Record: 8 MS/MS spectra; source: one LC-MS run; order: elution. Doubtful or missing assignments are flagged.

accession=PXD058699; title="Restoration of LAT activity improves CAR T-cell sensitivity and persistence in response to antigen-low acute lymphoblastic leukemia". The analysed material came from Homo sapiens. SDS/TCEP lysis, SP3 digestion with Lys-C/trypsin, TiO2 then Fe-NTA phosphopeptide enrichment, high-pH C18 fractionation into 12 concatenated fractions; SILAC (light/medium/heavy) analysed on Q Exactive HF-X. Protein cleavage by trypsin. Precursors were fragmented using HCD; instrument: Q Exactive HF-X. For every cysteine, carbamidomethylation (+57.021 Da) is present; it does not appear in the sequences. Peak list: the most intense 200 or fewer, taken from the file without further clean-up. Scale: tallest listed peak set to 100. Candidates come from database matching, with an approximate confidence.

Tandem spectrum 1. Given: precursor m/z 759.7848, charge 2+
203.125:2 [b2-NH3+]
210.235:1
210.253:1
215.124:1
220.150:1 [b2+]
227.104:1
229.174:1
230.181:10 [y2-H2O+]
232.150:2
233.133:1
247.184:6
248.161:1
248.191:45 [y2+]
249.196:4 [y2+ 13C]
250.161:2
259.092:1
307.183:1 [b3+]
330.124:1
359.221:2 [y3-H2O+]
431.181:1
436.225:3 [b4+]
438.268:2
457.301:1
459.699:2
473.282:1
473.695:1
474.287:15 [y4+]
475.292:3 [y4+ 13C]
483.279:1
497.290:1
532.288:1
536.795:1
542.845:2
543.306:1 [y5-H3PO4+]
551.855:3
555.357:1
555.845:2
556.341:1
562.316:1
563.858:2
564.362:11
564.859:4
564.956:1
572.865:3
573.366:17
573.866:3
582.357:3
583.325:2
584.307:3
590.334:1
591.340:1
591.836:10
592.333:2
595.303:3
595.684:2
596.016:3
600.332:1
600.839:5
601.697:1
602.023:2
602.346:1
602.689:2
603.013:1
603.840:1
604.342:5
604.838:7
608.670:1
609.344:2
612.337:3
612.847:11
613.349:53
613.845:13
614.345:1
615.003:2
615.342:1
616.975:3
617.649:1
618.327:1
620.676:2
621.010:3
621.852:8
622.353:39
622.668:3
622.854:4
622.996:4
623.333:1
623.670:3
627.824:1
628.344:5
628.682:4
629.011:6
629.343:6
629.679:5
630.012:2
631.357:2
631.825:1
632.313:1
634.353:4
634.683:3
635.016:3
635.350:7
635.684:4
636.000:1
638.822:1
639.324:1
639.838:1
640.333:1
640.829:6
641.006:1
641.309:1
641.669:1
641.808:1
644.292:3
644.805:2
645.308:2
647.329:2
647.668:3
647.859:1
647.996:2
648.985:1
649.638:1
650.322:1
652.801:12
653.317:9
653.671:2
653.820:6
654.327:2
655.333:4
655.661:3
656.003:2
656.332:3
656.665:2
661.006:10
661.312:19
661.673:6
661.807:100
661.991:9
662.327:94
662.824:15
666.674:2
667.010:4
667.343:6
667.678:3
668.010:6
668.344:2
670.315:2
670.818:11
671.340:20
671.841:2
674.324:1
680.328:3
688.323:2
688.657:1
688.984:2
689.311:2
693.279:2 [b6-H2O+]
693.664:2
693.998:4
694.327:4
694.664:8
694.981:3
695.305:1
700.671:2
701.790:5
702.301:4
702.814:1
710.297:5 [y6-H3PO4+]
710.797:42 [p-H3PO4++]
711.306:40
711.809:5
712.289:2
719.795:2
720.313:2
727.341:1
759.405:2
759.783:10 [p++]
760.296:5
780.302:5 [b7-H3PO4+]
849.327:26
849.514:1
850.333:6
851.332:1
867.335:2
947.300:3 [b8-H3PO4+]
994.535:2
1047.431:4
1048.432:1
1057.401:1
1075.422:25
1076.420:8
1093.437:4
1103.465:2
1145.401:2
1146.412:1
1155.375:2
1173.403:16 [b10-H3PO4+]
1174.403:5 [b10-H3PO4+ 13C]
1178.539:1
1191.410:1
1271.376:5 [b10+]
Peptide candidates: {"GR[Label:13C(6)]SECDS[Phospho]S[Phospho]PEPK[Label:2H(4)]": 0.80}

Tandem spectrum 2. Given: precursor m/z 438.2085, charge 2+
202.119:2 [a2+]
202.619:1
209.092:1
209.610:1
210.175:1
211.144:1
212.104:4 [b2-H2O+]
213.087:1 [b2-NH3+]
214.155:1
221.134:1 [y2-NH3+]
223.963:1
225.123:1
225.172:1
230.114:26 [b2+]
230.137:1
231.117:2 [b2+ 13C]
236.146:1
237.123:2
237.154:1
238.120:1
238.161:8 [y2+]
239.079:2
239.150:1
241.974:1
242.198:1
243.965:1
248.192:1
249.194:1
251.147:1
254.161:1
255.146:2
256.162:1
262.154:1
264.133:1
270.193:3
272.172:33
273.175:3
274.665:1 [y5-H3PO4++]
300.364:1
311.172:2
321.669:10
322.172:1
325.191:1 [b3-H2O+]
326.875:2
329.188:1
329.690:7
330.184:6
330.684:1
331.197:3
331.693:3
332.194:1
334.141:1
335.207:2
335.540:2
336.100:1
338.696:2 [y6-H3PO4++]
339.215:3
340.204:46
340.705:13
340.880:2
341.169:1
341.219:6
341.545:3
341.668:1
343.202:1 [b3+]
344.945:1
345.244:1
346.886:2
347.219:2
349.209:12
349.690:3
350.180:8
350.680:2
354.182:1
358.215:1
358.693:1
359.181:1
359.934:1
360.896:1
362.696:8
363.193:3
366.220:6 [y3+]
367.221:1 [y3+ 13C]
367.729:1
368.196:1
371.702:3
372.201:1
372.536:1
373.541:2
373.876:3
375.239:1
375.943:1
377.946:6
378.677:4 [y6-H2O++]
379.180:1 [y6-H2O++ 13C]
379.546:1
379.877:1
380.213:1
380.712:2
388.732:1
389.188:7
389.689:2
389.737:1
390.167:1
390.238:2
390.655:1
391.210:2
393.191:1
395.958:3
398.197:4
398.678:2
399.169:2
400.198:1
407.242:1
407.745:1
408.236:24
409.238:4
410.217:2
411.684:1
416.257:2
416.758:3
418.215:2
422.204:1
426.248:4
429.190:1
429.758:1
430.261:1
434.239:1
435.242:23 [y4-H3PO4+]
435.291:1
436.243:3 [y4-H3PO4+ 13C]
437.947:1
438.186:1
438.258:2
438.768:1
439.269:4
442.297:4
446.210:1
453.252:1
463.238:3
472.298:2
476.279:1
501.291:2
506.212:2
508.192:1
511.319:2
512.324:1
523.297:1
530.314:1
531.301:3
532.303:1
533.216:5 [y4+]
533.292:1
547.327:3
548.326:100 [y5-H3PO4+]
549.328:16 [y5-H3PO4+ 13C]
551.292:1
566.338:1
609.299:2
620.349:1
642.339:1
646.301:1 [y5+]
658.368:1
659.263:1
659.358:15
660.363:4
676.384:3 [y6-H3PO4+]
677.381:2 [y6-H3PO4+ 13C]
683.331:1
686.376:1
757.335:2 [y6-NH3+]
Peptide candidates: {"TQLS[Phospho]QGR[Label:13C(6)]": 0.99}
Elemental formula: C25[13C]6H57N12O15P | Bonds covered: 4 of 6

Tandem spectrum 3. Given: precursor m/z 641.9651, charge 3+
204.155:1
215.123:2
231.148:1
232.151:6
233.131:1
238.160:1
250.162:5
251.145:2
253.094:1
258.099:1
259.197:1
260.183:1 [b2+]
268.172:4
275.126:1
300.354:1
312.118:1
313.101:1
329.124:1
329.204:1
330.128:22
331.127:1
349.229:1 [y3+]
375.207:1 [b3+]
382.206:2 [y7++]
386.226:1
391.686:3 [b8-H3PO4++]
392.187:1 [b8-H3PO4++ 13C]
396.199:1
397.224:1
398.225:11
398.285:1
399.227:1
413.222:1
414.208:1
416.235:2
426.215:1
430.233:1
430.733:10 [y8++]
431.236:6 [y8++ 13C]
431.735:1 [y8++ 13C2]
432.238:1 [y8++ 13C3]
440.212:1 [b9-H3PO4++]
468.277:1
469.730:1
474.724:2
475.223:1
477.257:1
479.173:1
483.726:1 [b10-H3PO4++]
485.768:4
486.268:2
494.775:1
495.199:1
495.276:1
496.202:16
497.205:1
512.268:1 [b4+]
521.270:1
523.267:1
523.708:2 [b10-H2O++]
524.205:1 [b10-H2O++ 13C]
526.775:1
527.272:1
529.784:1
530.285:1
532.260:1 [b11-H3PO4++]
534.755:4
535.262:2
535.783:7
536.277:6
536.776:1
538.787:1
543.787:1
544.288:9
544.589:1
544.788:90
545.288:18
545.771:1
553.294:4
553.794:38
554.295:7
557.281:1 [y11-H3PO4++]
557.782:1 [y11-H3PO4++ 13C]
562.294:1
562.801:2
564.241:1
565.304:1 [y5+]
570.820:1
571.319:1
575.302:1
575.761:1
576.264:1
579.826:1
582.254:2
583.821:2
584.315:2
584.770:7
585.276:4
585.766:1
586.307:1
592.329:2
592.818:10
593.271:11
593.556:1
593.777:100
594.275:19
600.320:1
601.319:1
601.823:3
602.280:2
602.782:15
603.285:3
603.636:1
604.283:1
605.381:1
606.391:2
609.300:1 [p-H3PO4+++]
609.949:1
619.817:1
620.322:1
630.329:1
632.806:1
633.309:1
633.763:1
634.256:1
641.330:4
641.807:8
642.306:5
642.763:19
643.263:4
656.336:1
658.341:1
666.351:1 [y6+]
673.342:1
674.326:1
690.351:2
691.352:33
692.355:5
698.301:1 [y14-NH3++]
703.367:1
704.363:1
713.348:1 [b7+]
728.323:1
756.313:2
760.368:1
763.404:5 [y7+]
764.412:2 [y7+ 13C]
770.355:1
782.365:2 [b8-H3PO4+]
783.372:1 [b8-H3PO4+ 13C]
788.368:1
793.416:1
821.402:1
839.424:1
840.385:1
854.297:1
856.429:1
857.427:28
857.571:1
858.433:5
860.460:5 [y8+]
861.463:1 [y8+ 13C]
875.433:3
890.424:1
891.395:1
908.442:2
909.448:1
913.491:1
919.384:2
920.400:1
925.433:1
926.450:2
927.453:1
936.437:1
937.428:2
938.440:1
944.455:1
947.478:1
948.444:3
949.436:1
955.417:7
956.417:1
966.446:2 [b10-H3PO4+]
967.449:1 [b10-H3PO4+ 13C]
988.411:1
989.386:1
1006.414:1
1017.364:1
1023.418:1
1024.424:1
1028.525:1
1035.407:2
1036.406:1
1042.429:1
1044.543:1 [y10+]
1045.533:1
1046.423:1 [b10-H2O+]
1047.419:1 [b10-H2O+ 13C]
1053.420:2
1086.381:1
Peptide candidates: {"R[Label:13C(6)]PDHSGGS[Phospho]PSPPTSEPAR[Label:13C(6)]": 0.70, "R[Label:13C(6)]PDHSGGSPS[Phospho]PPTSEPAR[Label:13C(6)]": 0.05}
Same sequence; the site is what is uncertain.

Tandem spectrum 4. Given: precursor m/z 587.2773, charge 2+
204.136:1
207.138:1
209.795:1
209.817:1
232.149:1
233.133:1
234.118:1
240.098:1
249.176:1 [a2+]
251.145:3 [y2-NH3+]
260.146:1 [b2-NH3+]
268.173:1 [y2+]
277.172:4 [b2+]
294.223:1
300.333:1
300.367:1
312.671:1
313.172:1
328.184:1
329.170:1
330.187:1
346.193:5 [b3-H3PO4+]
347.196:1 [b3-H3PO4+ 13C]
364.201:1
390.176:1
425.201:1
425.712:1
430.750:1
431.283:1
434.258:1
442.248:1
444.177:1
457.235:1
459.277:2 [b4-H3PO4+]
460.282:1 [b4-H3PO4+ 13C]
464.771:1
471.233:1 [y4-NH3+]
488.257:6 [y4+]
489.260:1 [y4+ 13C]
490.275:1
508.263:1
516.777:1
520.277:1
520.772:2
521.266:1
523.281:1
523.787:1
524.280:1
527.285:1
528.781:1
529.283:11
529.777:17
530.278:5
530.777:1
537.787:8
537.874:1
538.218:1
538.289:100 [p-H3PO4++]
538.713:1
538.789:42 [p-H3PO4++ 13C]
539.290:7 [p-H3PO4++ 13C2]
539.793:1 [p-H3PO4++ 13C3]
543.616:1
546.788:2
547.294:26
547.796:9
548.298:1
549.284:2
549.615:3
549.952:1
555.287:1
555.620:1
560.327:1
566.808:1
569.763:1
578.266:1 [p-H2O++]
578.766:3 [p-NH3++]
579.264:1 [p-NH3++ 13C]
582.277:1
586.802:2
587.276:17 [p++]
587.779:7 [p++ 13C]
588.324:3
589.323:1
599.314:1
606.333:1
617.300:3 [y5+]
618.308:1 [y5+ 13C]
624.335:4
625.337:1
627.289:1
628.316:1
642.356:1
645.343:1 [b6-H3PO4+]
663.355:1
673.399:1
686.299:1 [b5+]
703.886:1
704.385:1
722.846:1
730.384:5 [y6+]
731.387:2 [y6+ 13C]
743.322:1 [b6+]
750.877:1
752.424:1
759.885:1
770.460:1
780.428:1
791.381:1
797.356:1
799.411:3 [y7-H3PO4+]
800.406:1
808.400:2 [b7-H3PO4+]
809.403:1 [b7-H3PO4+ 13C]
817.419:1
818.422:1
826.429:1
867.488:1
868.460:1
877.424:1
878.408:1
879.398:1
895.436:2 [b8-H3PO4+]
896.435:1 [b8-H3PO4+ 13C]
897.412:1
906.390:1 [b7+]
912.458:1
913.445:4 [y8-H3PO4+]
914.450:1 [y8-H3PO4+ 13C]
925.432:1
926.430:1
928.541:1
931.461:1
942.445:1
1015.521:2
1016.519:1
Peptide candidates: {"R[Label:13C(6)]NS[Phospho]LEGYSR[Label:13C(6)]": 0.99}
Elemental formula: C32[13C]12H73N16O19P | Bonds covered: 6 of 8

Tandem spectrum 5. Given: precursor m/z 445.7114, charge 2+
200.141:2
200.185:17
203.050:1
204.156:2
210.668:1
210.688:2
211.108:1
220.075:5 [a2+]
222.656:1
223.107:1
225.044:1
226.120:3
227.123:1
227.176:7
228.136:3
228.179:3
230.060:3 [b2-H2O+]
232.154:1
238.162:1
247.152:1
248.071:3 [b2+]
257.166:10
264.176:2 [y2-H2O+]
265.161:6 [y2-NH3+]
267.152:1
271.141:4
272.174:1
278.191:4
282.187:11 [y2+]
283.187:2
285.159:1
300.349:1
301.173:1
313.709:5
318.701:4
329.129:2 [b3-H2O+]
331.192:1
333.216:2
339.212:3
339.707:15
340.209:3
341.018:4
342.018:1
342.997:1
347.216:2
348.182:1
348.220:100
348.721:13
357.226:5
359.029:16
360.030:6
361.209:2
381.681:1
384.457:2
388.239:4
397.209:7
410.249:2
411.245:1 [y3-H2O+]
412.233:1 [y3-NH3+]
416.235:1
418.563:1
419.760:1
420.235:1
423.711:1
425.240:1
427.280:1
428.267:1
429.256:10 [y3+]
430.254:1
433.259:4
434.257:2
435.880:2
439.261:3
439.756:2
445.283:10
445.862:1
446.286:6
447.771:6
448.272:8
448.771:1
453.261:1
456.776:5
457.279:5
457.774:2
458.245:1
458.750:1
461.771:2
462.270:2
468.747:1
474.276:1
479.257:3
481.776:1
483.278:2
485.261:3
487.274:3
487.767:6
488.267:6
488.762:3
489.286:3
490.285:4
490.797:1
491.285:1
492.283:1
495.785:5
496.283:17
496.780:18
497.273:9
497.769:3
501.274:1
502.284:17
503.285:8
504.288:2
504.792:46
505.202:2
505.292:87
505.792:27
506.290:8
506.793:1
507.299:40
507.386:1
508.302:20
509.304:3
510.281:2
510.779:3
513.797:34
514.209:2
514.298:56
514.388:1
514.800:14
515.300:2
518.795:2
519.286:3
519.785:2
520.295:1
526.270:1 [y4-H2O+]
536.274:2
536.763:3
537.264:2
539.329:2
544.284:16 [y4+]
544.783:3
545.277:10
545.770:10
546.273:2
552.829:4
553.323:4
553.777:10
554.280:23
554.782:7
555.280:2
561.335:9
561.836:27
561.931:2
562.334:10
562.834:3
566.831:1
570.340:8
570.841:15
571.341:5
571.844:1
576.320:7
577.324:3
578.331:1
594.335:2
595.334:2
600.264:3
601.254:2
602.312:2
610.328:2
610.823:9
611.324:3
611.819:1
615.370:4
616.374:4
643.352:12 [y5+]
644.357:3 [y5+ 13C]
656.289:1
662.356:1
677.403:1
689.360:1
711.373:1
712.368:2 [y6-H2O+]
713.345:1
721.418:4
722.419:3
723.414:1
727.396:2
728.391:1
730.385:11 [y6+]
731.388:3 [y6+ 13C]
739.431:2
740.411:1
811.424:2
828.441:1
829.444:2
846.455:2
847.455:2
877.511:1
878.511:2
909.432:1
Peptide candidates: {"CSVDFTR[Label:13C(6)]": 0.85}
Elemental formula: C30[13C]6H57N11O13S | Bonds covered: 5 of 6

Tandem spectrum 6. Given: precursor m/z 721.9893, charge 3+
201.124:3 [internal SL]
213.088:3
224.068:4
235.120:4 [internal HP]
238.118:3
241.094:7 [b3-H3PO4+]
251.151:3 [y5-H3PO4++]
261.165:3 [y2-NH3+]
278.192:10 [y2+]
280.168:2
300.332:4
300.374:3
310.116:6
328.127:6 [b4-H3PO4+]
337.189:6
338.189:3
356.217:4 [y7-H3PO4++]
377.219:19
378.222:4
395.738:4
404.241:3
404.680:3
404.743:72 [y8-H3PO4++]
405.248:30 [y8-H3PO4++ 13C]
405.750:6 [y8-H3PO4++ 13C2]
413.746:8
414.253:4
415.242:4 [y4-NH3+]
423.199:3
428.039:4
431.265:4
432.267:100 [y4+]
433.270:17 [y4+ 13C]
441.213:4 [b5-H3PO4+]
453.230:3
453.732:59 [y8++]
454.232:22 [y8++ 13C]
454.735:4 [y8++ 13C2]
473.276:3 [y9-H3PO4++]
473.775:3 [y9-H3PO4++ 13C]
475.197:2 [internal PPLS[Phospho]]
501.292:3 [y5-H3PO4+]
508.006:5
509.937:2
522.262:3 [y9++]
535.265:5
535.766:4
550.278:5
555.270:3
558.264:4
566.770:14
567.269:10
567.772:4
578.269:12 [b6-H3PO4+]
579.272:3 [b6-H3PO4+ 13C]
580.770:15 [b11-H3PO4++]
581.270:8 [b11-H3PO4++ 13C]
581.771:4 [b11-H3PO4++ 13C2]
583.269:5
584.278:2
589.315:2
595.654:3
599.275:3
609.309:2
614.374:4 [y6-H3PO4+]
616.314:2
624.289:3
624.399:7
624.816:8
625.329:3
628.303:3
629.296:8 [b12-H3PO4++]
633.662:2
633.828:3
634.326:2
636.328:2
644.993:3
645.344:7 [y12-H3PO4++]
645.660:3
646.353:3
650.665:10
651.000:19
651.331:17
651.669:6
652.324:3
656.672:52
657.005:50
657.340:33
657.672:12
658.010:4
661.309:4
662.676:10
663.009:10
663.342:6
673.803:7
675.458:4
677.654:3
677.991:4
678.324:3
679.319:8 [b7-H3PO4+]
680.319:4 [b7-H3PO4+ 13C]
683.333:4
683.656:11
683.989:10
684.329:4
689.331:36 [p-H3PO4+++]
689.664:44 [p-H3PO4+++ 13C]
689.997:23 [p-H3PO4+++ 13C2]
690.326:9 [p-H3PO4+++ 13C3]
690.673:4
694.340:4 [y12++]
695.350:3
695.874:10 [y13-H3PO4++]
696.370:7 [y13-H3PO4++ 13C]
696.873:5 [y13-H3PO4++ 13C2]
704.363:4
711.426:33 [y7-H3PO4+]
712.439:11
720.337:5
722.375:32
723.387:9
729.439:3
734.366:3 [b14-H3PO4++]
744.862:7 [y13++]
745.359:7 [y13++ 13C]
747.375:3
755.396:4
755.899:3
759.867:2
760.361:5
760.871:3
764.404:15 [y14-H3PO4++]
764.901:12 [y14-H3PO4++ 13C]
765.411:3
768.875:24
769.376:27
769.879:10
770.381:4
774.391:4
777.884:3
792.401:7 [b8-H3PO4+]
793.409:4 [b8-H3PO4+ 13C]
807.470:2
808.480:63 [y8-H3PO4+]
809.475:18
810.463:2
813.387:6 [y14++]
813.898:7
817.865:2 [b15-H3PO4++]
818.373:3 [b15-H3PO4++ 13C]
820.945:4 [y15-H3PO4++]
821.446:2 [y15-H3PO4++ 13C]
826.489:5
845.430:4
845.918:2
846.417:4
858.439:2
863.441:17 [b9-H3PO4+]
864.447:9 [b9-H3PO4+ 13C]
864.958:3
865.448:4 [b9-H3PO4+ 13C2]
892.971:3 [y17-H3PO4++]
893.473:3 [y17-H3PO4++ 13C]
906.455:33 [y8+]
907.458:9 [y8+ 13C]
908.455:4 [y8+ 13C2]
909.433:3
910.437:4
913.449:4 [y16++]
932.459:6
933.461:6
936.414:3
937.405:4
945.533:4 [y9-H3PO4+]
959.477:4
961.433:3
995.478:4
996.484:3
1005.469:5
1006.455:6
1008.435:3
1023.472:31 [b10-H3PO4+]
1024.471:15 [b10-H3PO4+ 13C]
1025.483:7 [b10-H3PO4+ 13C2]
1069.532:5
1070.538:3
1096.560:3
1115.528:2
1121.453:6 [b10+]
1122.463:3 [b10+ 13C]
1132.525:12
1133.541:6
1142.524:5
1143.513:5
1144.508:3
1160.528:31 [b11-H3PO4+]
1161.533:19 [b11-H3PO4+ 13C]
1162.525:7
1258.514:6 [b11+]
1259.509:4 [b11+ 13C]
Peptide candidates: {"S[Phospho]NGSLHTLACHPPLS[Phospho]PGPR[Label:13C(6)]": 0.98}
Elemental formula: C79[13C]6H138N28O32P2S | Bonds covered: 8 of 18

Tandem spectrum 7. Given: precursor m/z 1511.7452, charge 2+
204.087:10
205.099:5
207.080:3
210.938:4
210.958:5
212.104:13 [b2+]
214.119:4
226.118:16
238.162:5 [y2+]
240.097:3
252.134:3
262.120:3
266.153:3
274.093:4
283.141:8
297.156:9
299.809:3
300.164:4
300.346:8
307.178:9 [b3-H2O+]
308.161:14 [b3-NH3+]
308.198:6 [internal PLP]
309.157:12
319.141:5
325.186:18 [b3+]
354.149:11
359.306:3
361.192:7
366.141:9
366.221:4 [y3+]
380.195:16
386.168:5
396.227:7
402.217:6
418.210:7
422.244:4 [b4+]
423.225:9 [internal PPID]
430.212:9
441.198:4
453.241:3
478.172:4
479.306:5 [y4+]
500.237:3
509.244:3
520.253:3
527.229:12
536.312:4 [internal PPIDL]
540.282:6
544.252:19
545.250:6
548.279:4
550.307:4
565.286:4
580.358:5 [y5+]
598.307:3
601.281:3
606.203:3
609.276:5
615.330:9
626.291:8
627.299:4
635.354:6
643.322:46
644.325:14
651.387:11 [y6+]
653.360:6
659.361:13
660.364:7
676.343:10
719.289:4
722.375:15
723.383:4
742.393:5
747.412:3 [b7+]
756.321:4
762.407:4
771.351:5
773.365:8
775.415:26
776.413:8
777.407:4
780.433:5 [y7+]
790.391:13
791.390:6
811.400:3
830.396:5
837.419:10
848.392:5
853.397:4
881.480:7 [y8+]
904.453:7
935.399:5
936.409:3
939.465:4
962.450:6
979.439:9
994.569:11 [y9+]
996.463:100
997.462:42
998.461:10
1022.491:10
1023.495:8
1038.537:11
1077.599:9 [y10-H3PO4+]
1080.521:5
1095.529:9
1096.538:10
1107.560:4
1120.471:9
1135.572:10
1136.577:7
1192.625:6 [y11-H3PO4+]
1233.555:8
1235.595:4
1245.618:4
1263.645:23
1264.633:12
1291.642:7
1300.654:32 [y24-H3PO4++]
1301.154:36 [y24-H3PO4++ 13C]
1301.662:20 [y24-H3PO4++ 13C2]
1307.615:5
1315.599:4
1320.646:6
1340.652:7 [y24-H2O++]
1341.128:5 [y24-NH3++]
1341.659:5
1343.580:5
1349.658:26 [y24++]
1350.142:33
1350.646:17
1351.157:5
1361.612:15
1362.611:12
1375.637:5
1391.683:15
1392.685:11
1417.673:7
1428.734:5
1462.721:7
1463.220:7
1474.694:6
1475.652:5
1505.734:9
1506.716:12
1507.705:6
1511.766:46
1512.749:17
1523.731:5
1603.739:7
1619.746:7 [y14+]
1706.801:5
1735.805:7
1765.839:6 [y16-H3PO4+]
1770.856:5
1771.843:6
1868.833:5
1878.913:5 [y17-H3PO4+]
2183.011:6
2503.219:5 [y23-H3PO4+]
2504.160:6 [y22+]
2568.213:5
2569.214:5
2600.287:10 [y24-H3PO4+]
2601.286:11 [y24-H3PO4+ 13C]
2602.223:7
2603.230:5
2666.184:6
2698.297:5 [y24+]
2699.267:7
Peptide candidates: {"NPLPPIDLADIEDLSEDT[Phospho]LTEATLQGR[Label:13C(6)]": 0.95}
Elemental formula: C120[13C]6H207N32O51P | Bonds covered: 14 of 26

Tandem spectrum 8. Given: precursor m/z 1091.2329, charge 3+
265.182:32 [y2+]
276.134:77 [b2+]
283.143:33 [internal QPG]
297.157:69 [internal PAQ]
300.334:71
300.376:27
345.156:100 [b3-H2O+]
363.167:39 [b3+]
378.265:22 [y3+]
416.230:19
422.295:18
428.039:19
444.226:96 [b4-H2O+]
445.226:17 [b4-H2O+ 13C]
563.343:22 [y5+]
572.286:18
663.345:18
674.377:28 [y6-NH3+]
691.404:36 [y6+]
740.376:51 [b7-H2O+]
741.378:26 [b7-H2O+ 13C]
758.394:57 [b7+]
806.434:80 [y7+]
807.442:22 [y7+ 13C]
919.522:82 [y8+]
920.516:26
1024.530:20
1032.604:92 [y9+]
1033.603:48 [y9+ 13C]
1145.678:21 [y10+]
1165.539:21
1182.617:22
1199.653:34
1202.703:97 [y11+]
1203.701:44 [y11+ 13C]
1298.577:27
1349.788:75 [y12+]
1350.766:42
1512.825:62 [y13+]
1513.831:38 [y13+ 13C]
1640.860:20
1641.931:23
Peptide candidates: {"FQSVPAQPGQTS[Phospho]PLLQYFGILLDQGQLNK[Label:2H(4)]": 0.85, "FQSVPAQPGQT[Phospho]SPLLQYFGILLDQGQLNK[Label:2H(4)]": 0.10}
Same sequence; the site is what is uncertain.
Elemental formula: C146H224[2H]4N37O46P | Bonds covered: 14 of 28